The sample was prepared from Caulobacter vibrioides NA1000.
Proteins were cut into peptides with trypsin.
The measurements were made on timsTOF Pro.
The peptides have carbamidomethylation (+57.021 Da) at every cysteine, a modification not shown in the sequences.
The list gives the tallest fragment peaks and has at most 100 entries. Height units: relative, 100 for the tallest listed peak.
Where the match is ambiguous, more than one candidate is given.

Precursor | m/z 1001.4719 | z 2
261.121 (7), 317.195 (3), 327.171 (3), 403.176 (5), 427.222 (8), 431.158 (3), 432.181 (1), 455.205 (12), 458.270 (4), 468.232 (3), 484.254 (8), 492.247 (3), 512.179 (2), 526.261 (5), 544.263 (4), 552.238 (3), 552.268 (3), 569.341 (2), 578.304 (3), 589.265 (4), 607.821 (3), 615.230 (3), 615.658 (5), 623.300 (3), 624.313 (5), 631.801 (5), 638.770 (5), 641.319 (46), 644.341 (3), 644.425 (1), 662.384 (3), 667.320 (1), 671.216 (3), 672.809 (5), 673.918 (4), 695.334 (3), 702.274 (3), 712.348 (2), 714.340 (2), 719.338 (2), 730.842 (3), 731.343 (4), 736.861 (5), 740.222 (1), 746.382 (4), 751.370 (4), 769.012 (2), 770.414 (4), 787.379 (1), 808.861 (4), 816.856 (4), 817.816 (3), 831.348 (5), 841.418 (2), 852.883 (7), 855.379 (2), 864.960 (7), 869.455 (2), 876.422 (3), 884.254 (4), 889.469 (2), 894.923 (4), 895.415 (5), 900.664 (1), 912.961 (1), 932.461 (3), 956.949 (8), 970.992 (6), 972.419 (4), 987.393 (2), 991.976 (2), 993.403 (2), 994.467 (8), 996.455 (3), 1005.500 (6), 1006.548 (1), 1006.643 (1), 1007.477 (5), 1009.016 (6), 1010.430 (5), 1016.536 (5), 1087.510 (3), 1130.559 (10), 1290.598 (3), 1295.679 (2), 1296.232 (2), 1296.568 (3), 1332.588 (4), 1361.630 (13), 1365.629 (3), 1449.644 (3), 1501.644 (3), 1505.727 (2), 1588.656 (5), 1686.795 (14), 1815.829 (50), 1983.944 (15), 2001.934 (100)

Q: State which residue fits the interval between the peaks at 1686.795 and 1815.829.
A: The spacing of 129.034 matches glutamate (E), whose residue mass is 129.043.

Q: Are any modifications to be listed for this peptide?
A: None.

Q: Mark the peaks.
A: 484.25: b5+, 526.26: y5-H2O+, 544.26: y5+, 552.27: int PIDEP, 623.30: y6-H2O+, 641.32: y6+, 672.81: b12-NH3++, 695.33: b7-NH3+, 712.35: y7+, 956.95: b17++, 987.39: y9+, 1130.56: b10+, 1290.60: b11+, 1361.63: b12+, 1501.64: y13-NH3+, 1686.80: b15+, 1815.83: b16+, 2001.93: precursor+

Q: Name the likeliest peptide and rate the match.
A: LANGQIDRFDCAPIDEPA, 99%